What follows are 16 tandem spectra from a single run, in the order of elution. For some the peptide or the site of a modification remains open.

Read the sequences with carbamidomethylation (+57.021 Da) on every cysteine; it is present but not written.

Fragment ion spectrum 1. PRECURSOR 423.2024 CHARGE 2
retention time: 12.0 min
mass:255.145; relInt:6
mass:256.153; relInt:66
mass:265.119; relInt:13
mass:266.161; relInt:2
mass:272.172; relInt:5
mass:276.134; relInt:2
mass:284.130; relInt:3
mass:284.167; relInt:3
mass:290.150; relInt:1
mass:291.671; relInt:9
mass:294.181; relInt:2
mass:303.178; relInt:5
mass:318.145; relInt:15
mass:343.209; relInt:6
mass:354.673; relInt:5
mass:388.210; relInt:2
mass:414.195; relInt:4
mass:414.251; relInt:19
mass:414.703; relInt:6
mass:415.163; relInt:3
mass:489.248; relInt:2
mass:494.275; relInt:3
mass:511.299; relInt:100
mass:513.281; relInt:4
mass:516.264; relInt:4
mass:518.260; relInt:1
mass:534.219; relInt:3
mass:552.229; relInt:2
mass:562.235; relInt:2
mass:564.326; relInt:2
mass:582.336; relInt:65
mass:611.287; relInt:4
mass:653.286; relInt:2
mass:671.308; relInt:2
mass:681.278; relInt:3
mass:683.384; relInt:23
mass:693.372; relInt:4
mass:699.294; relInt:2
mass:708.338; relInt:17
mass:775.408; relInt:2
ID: HPGEMFK
How sure: 90%
Other contenders: none found
Monoisotopic mass: 844.3902 Da | Precursor mass error: +0.1 ppm | Species: Myxococcus xanthus | Neutral mass: 844.390 Da | Order not shown by the fragments: G3-M5
Annotation: 294.181 y2, 611.287 y5, 708.338 y6, 354.673 y6++, 552.229 b5, 699.294 b6, 681.278 b6-H2O, 414.195 p-H2O++

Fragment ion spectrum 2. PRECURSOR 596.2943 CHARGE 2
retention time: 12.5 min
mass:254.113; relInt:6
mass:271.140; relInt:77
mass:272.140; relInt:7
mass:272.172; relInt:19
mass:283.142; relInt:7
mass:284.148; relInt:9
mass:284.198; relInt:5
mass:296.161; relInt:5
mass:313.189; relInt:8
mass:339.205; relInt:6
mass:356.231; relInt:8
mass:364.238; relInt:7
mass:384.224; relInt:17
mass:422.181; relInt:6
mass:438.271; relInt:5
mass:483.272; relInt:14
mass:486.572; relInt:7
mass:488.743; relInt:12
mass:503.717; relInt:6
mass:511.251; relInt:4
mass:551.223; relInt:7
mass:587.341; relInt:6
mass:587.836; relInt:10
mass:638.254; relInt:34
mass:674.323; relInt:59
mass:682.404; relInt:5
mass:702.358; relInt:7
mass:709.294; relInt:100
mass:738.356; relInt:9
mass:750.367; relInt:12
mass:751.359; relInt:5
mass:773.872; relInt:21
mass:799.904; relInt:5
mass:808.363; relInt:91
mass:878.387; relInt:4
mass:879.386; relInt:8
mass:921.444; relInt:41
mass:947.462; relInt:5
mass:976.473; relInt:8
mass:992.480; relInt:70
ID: AQALVASESCR
How sure: 99%
Other contenders: none found
Monoisotopic mass: 1190.5714 Da | Precursor mass error: +2.2 ppm | Species: Myxococcus xanthus | Neutral mass: 1190.574 Da | Order not shown by the fragments: A1-Q2, S9-R11
Annotation: 422.181 y3, 551.223 y4, 638.254 y5, 709.294 y6, 808.363 y7, 921.444 y8, 992.480 y9, 271.140 b3, 384.224 b4, 254.113 b3-NH3, 356.231 a4, 284.198 internal-ALV, 313.189 internal-QAL

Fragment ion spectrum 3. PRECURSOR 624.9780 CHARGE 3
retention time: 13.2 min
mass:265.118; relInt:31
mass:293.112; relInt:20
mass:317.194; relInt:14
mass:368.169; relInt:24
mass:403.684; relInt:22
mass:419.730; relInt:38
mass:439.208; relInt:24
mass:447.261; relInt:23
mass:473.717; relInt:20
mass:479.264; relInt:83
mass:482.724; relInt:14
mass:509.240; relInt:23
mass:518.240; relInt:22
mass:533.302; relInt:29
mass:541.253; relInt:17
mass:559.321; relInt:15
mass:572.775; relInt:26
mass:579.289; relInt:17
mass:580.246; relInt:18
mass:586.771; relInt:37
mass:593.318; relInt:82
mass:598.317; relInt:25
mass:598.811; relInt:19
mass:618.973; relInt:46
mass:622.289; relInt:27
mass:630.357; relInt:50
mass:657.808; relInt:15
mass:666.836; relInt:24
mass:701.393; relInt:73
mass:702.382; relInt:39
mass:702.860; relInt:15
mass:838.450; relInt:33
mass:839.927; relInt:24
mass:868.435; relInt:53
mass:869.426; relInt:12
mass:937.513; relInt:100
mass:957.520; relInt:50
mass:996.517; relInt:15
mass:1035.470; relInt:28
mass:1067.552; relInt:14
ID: HGFQAHGAASAHAALEAAR
How sure: 99%
Other contenders: none found
Monoisotopic mass: 1871.9139 Da | Precursor mass error: -0.9 ppm | Species: Myxococcus xanthus | Neutral mass: 1871.912 Da | Order not shown by the fragments: F3-A5, L15-E16, A17-R19
Annotation: 317.194 y3, 559.321 y5, 630.357 y6, 701.393 y7, 838.450 y8, 419.730 y8++, 996.517 y10, 1067.552 y11, 598.317 y13++, 666.836 y14++, 839.927 y17++, 868.435 y18++, 579.289 y18+++, 541.253 b5, 368.169 b7++, 403.684 b8++, 439.208 b9++, 482.724 b10++, 1035.470 b11, 518.240 b11++, 586.771 b12++, 622.289 b13++, 657.808 b14++, 473.717 b10-H2O++, 509.240 b11-H2O++, 618.973 p-H2O+++

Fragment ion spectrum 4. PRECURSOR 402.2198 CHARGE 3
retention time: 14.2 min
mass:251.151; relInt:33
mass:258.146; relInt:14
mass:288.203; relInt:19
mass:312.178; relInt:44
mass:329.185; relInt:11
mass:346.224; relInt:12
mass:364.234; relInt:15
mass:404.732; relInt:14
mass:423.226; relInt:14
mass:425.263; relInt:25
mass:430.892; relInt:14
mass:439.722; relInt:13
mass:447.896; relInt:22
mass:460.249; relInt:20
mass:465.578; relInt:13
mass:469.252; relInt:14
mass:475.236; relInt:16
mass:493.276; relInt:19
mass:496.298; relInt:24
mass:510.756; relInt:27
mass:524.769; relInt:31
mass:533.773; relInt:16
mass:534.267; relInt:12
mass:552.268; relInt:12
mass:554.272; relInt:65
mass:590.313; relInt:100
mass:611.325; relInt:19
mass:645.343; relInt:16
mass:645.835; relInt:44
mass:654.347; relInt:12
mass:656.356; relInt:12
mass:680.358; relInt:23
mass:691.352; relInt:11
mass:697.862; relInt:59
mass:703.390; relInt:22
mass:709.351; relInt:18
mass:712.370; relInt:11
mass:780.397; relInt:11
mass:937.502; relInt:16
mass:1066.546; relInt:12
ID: HLIETDALHR
How sure: 99%
Other contenders: none found
Monoisotopic mass: 1203.6360 Da | Precursor mass error: +1.3 ppm | Species: Myxococcus xanthus | Neutral mass: 1203.638 Da | Order not shown by the fragments: H1-L2, H9-R10
Annotation: 312.178 y2, 425.263 y3, 496.298 y4, 611.325 y5, 712.370 y6, 251.151 b2, 364.234 b3, 493.276 b4, 709.351 b6, 780.397 b7, 346.224 b3-H2O
Likely co-fragmented peptide: LVSQLEEKKEFEK [z=4] - 423.226 y3, 552.268 y4, 680.358 y5, 937.502 y7, 1066.546 y8

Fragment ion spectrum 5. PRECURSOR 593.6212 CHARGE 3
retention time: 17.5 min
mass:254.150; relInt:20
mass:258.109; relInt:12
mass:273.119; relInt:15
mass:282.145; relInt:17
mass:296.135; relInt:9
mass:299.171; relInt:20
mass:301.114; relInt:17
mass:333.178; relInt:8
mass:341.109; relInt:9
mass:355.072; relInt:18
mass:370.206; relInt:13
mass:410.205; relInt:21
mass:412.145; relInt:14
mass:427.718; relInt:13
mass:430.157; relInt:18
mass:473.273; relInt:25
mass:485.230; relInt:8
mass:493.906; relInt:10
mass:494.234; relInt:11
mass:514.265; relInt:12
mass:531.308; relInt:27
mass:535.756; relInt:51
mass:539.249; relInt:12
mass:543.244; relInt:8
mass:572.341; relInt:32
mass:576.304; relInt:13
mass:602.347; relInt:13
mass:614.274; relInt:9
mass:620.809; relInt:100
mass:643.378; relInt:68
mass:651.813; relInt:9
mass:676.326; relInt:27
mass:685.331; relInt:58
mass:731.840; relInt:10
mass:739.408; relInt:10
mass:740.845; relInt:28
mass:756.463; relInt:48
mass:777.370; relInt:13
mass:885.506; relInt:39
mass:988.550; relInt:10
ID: (-17.03)-QGLQEGITDDHAPMKR
How sure: 99%
Other contenders: none found
Monoisotopic mass: 1777.8417 Da | Precursor mass error: +0.0 ppm | Species: Myxococcus xanthus | Neutral mass: 1777.842 Da | Order not shown by the fragments: Q1-L3, G6-I7, P13-R16
Annotation: 531.308 y4, 602.347 y5, 739.408 y6, 370.206 y6++, 427.718 y7++, 485.230 y8++, 535.756 y9++, 620.809 y11++, 685.331 y12++, 282.145 b3, 410.205 b4, 539.249 b5, 676.326 y12-H2O++, 740.845 y13-NH3++, 254.150 a3, 258.109 internal-QE, 299.171 internal-GLQ

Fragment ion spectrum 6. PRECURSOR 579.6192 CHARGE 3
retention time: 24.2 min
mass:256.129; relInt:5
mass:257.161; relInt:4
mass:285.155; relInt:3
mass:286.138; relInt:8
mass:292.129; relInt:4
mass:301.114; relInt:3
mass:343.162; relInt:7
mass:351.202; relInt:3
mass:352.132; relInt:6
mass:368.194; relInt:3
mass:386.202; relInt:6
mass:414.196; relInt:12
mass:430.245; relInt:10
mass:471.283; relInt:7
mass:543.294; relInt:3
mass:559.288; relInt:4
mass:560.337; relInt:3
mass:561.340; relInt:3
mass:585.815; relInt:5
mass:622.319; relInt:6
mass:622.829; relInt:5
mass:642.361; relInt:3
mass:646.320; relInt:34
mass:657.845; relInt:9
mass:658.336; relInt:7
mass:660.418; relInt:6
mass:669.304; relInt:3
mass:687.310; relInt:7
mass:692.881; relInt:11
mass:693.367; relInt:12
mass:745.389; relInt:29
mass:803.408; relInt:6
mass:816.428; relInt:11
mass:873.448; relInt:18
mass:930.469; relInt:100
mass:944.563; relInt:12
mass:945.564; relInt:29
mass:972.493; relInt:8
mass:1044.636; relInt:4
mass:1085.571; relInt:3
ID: MGYAASALGNHELAFGK
How sure: 90%
Other contenders: none found
Monoisotopic mass: 1735.8352 Da | Precursor mass error: +0.3 ppm | Species: Myxococcus xanthus | Neutral mass: 1735.836 Da | Order not shown by the fragments: G2-Y3, S6-A7, G9-A14, F15-K17
Annotation: 351.202 y3, 972.493 y9, 1085.571 y10, 543.294 y10++, 622.319 y12++, 657.845 y13++, 693.367 y14++, 803.408 y16++, 352.132 b3
Likely co-fragmented peptide: DLGGAVSEWPK [z=2] - 286.138 b3, 343.162 b4, 414.196 b5, 430.245 y3, 559.288 y4, 646.320 y5, 745.389 y6, 816.428 y7, 873.448 y8, 930.469 y9

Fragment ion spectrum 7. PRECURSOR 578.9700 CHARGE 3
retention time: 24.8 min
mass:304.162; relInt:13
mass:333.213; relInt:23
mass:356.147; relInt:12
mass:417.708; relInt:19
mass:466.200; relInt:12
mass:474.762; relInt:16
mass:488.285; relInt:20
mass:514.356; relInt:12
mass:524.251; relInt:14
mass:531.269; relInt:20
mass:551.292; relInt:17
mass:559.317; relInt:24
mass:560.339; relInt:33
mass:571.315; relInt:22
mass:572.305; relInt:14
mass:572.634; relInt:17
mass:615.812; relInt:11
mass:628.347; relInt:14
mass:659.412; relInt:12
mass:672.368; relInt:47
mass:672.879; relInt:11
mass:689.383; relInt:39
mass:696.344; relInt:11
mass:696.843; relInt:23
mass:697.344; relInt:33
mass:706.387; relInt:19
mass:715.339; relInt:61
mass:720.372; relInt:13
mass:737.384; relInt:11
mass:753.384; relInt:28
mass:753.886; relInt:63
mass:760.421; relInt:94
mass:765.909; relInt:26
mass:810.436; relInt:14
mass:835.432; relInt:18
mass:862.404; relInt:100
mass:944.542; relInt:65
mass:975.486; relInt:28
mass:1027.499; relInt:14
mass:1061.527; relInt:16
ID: DTLRGGDFLAEQVSVK
How sure: 90%
Other contenders: none found
Monoisotopic mass: 1733.8948 Da | Precursor mass error: -3.8 ppm | Species: Myxococcus xanthus | Neutral mass: 1733.888 Da | Order not shown by the fragments: T2-D7, Q12-V13, S14-K16
Annotation: 333.213 y3, 560.339 y5, 689.383 y6, 760.421 y7, 810.436 y15++, 715.339 b7, 862.404 b8, 975.486 b9

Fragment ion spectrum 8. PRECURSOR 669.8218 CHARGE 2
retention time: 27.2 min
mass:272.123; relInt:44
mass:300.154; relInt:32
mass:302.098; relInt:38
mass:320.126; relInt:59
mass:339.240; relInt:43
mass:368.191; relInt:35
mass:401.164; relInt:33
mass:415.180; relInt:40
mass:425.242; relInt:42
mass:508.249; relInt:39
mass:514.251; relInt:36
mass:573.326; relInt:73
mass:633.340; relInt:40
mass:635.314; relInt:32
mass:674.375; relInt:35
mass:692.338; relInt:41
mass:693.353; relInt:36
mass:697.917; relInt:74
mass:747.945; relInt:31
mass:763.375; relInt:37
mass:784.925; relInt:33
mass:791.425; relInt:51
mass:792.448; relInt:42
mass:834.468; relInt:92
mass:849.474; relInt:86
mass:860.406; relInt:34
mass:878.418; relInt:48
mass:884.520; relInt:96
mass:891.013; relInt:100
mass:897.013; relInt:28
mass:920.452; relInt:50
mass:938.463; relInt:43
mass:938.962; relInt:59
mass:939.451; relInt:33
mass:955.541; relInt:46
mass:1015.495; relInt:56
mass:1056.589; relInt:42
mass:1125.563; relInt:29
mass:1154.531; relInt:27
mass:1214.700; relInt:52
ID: FGDVEVEIMSGR
How sure: 90%
Other contenders: none found
Monoisotopic mass: 1337.6286 Da | Precursor mass error: +0.4 ppm | Species: Myxococcus xanthus | Neutral mass: 1337.629 Da | Order not shown by the fragments: F1-D3, E5-V6, E7-R12
Annotation: 692.338 y6, 920.452 y8, 320.126 b3

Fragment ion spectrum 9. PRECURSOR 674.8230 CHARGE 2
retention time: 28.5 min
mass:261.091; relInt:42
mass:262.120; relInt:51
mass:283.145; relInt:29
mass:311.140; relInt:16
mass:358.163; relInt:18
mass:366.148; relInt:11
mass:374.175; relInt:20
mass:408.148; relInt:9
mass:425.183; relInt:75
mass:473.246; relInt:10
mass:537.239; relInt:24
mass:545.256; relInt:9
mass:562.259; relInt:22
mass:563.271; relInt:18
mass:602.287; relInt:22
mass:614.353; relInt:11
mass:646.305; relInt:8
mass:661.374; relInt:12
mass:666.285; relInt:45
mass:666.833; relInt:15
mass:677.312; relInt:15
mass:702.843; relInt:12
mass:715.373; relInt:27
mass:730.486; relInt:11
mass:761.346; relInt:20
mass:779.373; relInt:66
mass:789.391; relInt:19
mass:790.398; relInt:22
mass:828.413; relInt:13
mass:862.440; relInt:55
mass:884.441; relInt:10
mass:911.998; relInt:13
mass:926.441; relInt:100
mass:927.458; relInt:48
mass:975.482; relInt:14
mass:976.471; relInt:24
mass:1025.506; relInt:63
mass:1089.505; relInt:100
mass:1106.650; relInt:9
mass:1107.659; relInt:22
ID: MELWINPACSK
How sure: 45%
Other contenders: MEIWINPACSK (prob. 45%)
I/L variants: identical fragment masses.
Neutral mass: 1347.631 Da
Annotation under the best match: 562.259 y5, 789.391 y7, 975.482 y8, 261.091 b2, 374.175 b3, 884.441 b7
Likely co-fragmented peptide: NFYFLEM(+15.99)NTR [z=2] - 262.120 b2, 425.183 b3, 666.285 y5, 779.373 y6, 926.441 y7, 1089.505 y8

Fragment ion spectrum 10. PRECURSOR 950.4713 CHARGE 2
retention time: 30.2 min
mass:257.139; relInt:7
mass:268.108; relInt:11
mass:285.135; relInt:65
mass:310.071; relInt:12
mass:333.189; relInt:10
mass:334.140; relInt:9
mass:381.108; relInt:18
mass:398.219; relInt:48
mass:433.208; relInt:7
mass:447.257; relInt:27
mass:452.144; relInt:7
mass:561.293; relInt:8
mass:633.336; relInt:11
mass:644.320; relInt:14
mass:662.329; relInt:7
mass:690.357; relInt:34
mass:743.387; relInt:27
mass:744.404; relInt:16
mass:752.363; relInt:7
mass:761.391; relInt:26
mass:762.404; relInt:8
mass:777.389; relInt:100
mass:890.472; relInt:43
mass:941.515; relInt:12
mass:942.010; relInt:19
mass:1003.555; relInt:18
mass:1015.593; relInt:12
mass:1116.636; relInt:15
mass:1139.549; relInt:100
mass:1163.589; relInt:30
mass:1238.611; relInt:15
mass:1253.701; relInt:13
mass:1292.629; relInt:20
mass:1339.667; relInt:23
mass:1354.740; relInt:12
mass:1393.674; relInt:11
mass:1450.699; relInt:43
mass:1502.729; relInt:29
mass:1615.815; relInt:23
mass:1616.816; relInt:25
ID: FHLYTVPGQVFYDASR
How sure: 90%
Other contenders: none found
Monoisotopic mass: 1898.9315 Da | Precursor mass error: -1.8 ppm | Species: Myxococcus xanthus | Neutral mass: 1898.928 Da | Order not shown by the fragments: F1-H2, P7-D13, A14-R16
Annotation: 333.189 y3, 1139.549 y10, 1238.611 y11, 1339.667 y12, 1502.729 y13, 1615.815 y14, 285.135 b2, 398.219 b3, 662.329 b5, 644.320 b5-H2O, 743.387 b6-H2O, 257.139 a2, 1616.816 y14 13C

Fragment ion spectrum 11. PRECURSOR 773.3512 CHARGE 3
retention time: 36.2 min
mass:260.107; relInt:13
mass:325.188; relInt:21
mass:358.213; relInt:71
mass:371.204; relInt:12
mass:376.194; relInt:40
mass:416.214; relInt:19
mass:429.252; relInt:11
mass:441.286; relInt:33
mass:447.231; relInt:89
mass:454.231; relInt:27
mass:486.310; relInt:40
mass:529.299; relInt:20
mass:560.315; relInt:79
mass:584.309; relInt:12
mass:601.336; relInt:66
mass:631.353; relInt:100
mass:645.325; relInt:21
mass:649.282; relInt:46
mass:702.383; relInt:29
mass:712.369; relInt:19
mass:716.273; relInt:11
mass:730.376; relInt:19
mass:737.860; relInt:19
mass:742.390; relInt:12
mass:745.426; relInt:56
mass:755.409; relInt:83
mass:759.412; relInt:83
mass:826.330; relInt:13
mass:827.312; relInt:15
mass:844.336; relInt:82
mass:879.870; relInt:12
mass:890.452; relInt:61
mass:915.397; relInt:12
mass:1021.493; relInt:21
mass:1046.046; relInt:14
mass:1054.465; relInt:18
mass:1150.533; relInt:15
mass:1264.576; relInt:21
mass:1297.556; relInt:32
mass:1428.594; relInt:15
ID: IGGDEDEQPLNEMMQAIASNR
How sure: 99%
Other contenders: none found
Monoisotopic mass: 2317.0315 Da | Precursor mass error: +0.1 ppm | Species: Myxococcus xanthus | Neutral mass: 2317.032 Da | Order not shown by the fragments: I1-E7, P9-L10, S19-R21
Annotation: 376.194 y3, 447.231 y4, 560.315 y5, 631.353 y6, 759.412 y7, 890.452 y8, 1021.493 y9, 1150.533 y10, 1264.576 y11, 737.860 y13++, 716.273 b7, 844.336 b8, 1054.465 b10, 1297.556 b12, 1428.594 b13, 742.390 y7-NH3, 371.204 y7-H2O++, 827.312 b8-NH3, 260.107 internal-MQ, 325.188 internal-PLN, 454.231 internal-PLNE

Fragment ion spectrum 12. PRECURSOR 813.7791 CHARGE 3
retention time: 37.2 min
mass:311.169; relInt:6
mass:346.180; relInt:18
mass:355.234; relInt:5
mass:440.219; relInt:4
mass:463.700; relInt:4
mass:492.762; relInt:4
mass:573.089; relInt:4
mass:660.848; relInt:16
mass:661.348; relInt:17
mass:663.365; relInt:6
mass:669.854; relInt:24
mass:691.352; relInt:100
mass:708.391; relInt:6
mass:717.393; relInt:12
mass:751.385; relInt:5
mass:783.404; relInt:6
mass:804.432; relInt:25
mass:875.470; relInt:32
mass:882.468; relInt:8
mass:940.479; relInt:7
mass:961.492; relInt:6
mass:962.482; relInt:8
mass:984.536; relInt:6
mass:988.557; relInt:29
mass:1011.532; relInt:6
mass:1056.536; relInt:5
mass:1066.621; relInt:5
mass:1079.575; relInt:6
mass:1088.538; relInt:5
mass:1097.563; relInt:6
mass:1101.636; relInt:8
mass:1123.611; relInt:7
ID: IQLNGQEVQLNTLLALPAGQYR
How sure: 90%
Other contenders: none found
Monoisotopic mass: 2438.3282 Da | Precursor mass error: -5.2 ppm | Species: Myxococcus xanthus | Neutral mass: 2438.315 Da | Order not shown by the fragments: I1-L3, N4-E7, Q9-L10, N11-T12, P17-R22
Annotation: 691.352 y6, 346.180 y6++, 804.432 y7, 875.470 y8, 988.557 y9, 1101.636 y10, 355.234 b3, 783.404 b7, 882.468 b8, 1123.611 b10

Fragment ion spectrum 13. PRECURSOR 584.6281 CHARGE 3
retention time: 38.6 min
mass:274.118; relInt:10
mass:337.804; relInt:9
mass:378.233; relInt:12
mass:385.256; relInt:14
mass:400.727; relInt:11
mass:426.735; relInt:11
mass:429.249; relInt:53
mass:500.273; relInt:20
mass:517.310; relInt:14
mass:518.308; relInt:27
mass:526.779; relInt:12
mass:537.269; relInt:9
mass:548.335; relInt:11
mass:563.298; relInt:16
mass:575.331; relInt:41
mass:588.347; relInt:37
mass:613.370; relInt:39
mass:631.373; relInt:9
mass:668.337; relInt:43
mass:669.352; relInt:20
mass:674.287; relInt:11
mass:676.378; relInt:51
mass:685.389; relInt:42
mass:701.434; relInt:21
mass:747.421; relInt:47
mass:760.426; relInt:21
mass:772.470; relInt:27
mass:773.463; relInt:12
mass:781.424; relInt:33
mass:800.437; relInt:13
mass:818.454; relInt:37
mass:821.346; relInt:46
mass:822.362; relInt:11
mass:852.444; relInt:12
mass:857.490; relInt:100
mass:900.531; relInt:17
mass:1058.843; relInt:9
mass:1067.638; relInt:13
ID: LCDLGDFLAATGPVFR
How sure: 99%
Other contenders: none found
Monoisotopic mass: 1750.8712 Da | Precursor mass error: -5.0 ppm | Species: Myxococcus xanthus | Neutral mass: 1750.862 Da | Order not shown by the fragments: L1-C2, D3-D6, P13-R16
Annotation: 518.308 y4, 575.331 y5, 676.378 y6, 747.421 y7, 818.454 y8, 274.118 b2, 674.287 b6, 821.346 b7, 800.437 y8-H2O, 400.727 y8-H2O++
Likely co-fragmented peptide: RDDLPALAQALAQTLR [z=3] - 517.310 y4, 588.347 y5, 668.337 b6, 701.434 y6, 772.470 y7, 781.424 b7, 900.531 y8

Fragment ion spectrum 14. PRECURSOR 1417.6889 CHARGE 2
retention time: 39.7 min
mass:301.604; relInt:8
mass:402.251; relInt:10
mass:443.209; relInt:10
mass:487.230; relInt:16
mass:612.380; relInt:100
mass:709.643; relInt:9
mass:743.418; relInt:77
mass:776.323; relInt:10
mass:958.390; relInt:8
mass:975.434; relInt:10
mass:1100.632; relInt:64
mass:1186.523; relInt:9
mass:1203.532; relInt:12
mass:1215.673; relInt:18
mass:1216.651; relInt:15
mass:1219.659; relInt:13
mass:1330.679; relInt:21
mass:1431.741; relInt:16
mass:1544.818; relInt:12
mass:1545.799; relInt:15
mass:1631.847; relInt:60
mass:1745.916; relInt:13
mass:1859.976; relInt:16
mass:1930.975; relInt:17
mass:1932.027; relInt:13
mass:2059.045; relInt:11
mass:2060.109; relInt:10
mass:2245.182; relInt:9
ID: DTLTCGQQADISLTDDPFIMPLQVR
How sure: 99%
Other contenders: none found
Monoisotopic mass: 2833.3626 Da | Precursor mass error: +0.2 ppm | Species: Myxococcus xanthus | Neutral mass: 2833.363 Da | Order not shown by the fragments: D1-Q7, D10-I11, P17-I19, P21-L22, Q23-R25
Annotation: 402.251 y3, 612.380 y5, 743.418 y6, 1100.632 y9, 1215.673 y10, 1330.679 y11, 1431.741 y12, 1544.818 y13, 1631.847 y14, 1859.976 y16, 1930.975 y17, 2059.045 y18, 776.323 b7, 975.434 b9, 1203.532 b11, 958.390 b9-NH3, 1186.523 b11-NH3

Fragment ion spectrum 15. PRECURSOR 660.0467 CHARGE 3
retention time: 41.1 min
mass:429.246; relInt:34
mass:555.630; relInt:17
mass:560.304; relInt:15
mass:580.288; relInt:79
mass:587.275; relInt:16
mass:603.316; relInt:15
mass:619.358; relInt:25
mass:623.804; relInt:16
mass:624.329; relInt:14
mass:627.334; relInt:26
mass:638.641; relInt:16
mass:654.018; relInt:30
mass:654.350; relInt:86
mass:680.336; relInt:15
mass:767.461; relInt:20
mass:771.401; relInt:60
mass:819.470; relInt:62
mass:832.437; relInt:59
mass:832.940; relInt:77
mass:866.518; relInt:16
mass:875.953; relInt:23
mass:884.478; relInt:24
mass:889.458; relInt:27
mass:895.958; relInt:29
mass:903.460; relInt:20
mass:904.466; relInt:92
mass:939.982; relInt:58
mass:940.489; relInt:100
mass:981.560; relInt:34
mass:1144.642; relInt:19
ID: LIGLEVAAVDLLDVQGQPK
How sure: 90%
Other contenders: none found
Monoisotopic mass: 1977.1146 Da | Precursor mass error: +1.8 ppm | Species: Myxococcus xanthus | Neutral mass: 1977.118 Da | Order not shown by the fragments: L1-A8, D13-Q15, G16-K19
Annotation: 429.246 y4, 771.401 y7, 884.478 y8, 767.461 b8, 866.518 b9, 981.560 b10

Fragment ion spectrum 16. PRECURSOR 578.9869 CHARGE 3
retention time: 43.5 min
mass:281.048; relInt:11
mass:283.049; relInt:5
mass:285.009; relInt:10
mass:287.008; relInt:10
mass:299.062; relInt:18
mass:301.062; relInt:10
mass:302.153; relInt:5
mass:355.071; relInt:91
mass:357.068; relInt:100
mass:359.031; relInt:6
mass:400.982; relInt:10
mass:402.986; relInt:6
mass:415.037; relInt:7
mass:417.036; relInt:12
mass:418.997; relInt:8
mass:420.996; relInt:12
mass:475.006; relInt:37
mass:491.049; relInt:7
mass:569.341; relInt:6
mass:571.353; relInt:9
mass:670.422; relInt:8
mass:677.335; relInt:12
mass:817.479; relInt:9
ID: LFDPGFLQFVVLDPK
How sure: 90%
Other contenders: none found
Monoisotopic mass: 1733.9392 Da | Precursor mass error: -0.2 ppm | Species: Myxococcus xanthus | Neutral mass: 1733.939 Da | Order not shown by the fragments: L1-F6, L7-Q8, V11-K15
Annotation: 571.353 y5, 670.422 y6, 817.479 y7, 677.335 b6

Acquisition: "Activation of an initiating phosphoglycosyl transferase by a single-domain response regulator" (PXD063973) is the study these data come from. The biological source of the sample is Myxococcus xanthus DK 1622. The study asks how the phosphorylated single-domain response regulator EpsW activates exopolysaccharide biosynthesis in Myxococcus xanthus. It compares whole-cell proteomes of an epsW deletion mutant and wild type, and uses MiniTurbo proximity labelling (mTurbo-EpsW versus an sfGFP-mTurbo control) in wild type, difE and difD difG mutant backgrounds to find EpsW interaction partners. Sample conditions: strain: DK1622 background; material: cells. Proteins were proteolysed with trypsin. The spectra come from Orbitrap Exploris 480, and fragmentation was by HCD.